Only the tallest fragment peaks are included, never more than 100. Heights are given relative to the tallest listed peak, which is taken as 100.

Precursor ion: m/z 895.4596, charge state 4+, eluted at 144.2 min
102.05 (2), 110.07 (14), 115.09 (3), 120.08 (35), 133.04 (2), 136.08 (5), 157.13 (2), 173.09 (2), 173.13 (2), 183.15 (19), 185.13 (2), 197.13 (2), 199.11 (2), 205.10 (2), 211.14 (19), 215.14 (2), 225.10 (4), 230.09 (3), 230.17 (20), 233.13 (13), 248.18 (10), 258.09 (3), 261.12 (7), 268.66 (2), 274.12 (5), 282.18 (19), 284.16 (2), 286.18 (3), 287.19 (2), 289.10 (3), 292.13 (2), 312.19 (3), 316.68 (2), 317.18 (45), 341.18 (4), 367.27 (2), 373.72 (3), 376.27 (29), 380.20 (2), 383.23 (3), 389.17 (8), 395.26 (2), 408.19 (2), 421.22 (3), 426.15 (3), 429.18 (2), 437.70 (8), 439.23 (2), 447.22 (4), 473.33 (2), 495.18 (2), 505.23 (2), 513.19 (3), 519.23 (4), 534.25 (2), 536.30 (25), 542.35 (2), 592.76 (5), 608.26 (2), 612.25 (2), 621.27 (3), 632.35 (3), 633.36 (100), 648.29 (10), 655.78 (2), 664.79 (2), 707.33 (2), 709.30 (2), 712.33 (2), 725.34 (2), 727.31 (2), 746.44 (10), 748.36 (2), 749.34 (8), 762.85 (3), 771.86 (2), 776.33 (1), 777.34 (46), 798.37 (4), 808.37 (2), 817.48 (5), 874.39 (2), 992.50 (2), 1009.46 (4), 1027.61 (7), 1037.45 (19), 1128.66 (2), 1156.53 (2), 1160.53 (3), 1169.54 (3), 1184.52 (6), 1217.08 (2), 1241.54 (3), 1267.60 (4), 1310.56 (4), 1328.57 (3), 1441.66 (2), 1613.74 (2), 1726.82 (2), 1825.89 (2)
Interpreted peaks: 376.27 (y1 +K(tmt)); 536.30 (y2 +C(cam)); 268.66 (y2 2+); 633.36 (y3 +P); 317.18 (y3 2+); 746.44 (y4 +L); 373.72 (y4 2+); 817.48 (y5 +A); 1027.61 (y7 +PL); 1128.66 (y8 +T); 287.19 (b1 +(tmt)-G); 447.22 (b2 +C(cam)); 534.25 (b3 +S); 648.29 (b4 +N); 777.34 (b5 +E); 874.39 (b6 +P); 1037.45 (b7 +Y); 1184.52 (b8 +F); 1241.54 (b9 +G); 1328.57 (b10 +S); 1441.66 (b11 +L); 1613.74 (b13 +TA); 1726.82 (b14 +L); 1825.89 (b15 +V); 1169.54 (b19 2+); 1310.56 (b10-H2O); 1160.53 (b19-H2O 2+); 1217.08 (b20-H2O 2+); 1267.60 (b21-H2O 2+); 749.34 (a5); 1009.46 (a7); 1156.53 (a8); 157.13 (int. AL-CO); 173.09 (int. TA); 183.15 (int. PL-CO); 185.13 (int. AL); 197.13 (int. LT-H2O); 199.11 (int. TP); 205.10 (int. FG); 211.14 (int. PL); 215.14 (int. LT); 225.10 (int. HS); 230.09 (int. PC(cam)-CO); 233.13 (int. PY-CO); 258.09 (int. PC(cam)); 261.12 (int. PY); 274.12 (int. FGS-H2O); 282.18 (int. PLA); 286.18 (int. LTA); 289.10 (int. C(cam)Q); 292.13 (int. FGS); 312.19 (int. ITP); 383.23 (int. TPLA); 395.26 (int. PLAL); 408.19 (int. PYF); 426.15 (int. C(cam)QH); 439.23 (int. HSIT); 513.19 (int. C(cam)QHS); 102.05 (E immonium); 110.07 (H immonium); 120.08 (F immonium); 133.04 (C(cam) immonium); 136.08 (Y immonium); 230.17 (intact tag)
First choice: (tmt)-GC(cam)SNEPYFGSLTALVC(cam)QHSITPLALPC(cam)K(tmt) (very high, 99%)
PTMs: a TMT 6/10/11-plex tag on the N-terminus, carbamidomethylation on C2, carbamidomethylation on C16, carbamidomethylation on C27 and a TMT 6/10/11-plex tag on K28 | Formula: C152[13C]8H254N38[15N]2O46S3 | Theoretical neutral mass: 3577.8137 Da | Share of listed intensity explained: 85% | Bonds covered: 22 of 27 | Protein match: Tensin-3 (Tns3, Q5SSZ5) | Protein positions: 1245-1272 | Precursor neutral mass: 3577.809 Da

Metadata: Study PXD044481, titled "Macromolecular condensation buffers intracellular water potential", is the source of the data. Organism: Mus musculus. Enzyme: trypsin. Peptides were fragmented with HCD and the spectra were recorded on Q Exactive.